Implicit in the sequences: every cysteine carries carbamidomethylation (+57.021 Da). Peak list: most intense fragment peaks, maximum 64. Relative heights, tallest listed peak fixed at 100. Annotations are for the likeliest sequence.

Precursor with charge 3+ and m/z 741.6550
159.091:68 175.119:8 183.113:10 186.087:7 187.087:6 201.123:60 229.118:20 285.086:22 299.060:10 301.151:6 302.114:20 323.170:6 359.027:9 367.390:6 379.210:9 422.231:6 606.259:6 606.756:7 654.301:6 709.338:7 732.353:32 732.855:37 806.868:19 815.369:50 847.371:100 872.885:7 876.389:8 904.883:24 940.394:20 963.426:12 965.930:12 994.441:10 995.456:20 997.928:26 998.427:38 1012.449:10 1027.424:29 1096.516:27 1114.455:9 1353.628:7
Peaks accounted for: 175.119 = y1+ | 379.210 = y3+ | 654.301 = y5+ | 940.394 = y9+ | 1027.424 = y10+ | 1114.455 = y11+ | 606.259 = y12++ | 847.371 = y16++ | 904.883 = y17++ | 997.928 = y18++ | 229.118 = b2+ | 1012.449 = b8+ | 963.426 = y10-CH4SO+ | 815.369 = y16-CH4SO++ | 872.885 = y17-CH4SO++ | 965.930 = y18-CH4SO++ | 994.441 = b8-H2O+ | 201.123 = a2+ | 186.087 = internal QG | 302.114 = internal WD | 159.091 = Imm-W | 606.756 = y12++ isotope | 998.427 = y18++ isotope
What it could be:
1) EVWDPDRNPSSGGGDM(+15.99)QGFR, high, 99%
PTMs: oxidation on M16; Elemental formula: C92H135N29O34S; Calculated mass: 2221.9447 Da; Intensity explained: 70%; Bond coverage: 10 of 19; Protein's organism: Nezara viridula

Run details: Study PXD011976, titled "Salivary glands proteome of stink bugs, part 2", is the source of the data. Derived from Nezara viridula. The sample: material: salivary glands; sex and stage: mature female; extract: soluble protein extract, trypsin digest. Digestion of the proteins employed trypsin. The peptides were measured on Q Exactive Plus.